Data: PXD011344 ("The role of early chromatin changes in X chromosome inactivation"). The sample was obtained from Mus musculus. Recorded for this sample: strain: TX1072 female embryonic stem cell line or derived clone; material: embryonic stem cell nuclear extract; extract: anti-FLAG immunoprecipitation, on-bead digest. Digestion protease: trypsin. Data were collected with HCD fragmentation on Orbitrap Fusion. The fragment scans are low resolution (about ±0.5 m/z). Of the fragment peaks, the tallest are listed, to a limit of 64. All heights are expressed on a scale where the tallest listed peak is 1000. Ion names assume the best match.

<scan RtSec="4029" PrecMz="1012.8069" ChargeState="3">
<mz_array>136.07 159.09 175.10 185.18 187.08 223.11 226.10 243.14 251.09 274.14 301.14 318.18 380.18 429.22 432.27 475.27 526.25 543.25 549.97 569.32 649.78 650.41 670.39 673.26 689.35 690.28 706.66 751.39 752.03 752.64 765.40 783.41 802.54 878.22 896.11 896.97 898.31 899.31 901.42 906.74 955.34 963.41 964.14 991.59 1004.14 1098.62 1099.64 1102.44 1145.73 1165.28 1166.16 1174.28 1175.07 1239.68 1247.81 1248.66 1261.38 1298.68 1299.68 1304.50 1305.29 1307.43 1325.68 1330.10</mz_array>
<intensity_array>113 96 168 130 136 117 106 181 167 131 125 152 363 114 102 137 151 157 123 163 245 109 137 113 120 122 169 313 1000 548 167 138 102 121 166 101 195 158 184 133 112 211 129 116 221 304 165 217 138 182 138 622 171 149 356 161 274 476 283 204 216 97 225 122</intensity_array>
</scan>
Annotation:
1174.28  y22++
1247.81  y23++
1098.62  y10
1325.68  y12
1102.44  y20++
963.41  y18++
1304.50  y24++
898.31  y8
765.40  y7-H2O
1099.64  y10 M+1
569.32  y5
543.25  b5
318.18  y3
526.25  b5-NH3
1145.73  y21++
783.41  y7
670.39  y6
187.08  b2
906.74  y17++
301.14  b3
549.97  y10++
690.28  b6
429.22  b4
673.26  b6-NH3
136.07  imm Y
432.27  y4
159.09  a2
Proposed sequence: DANQNFGSNYNSGQTLNLSLDLTHNNGK, 99%
Molecular formula: C126H194N40O48
Error: +0.6 ppm
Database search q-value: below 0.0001
Order taken from the database: D1-A2, N9-Y10, S12-L16, N17-L18, S19-L20, N26-K28